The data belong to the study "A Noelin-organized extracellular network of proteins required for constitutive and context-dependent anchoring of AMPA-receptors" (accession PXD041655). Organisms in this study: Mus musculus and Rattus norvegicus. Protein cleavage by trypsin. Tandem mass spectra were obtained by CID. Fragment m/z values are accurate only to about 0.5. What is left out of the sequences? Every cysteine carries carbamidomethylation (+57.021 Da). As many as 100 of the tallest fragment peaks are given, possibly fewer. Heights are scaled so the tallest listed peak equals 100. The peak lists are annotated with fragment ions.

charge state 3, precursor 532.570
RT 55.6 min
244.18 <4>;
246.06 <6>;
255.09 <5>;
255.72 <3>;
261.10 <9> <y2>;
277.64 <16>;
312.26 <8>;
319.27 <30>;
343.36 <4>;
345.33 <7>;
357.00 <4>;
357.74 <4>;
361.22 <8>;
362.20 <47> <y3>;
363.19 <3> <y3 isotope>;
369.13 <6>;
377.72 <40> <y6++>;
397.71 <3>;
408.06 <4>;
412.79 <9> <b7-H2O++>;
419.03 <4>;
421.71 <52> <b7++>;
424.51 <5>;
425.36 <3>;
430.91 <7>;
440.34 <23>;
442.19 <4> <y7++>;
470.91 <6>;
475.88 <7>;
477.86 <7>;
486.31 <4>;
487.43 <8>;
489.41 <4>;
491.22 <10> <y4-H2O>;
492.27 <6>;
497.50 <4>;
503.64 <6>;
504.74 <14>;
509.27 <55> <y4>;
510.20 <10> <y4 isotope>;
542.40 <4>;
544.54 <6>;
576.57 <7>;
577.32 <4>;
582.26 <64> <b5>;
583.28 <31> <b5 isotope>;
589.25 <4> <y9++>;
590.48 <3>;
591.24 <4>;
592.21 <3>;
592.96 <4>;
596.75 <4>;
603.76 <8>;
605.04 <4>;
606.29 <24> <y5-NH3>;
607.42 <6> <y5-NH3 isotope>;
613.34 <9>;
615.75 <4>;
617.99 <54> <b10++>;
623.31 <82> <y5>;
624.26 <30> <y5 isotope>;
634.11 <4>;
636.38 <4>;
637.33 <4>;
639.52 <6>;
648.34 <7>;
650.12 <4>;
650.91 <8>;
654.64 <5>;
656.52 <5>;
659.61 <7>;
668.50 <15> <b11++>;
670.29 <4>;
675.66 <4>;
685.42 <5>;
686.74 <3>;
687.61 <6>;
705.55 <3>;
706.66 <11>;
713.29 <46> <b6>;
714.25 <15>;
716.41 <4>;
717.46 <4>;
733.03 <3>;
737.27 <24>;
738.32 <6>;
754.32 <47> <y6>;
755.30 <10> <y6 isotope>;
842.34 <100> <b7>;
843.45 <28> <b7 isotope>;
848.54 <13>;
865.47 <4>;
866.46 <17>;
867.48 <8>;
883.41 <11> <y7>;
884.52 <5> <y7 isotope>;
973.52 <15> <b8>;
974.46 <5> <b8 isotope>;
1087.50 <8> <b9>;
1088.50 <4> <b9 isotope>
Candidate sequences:
1. [Gln->pyro-Glu]-QGHIYMEMNFTNK: 0.99
PTMs: cyclisation to pyroglutamate on the N-terminus
Calculated monoisotopic mass: 1594.6908 Da
Cleavages seen: 8 of 12
Observed mass: 1594.688 Da